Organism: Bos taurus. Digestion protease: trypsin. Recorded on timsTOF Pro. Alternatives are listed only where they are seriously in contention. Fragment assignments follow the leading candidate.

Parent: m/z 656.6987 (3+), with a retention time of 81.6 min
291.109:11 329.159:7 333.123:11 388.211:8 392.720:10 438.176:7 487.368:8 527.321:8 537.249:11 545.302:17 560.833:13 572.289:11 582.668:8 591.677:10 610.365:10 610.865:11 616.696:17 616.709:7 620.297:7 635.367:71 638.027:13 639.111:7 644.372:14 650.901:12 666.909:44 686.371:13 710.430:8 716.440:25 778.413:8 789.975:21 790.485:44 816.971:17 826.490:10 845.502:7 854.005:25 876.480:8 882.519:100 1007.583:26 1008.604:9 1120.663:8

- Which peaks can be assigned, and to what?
  333.123 M(+15.99)GGA internal, 487.368 y4, 560.833 y9²⁺, 610.365 y10²⁺, 610.865 y10²⁺ M+1, 635.367 precursor-CH4SO³⁺, 666.909 y11²⁺, 716.440 y12²⁺, 789.975 y13²⁺, 816.971 y14-NH3²⁺, 826.490 y7-H2O, 845.502 y15-NH3²⁺, 854.005 y15²⁺, 882.519 y16²⁺, 1007.583 y8, 1120.663 y9

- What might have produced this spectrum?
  {"GM(+15.99)GGAFVLVLYDELKKVI": "secure"}

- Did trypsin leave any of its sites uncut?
  Missed after K15 and K16; count 2.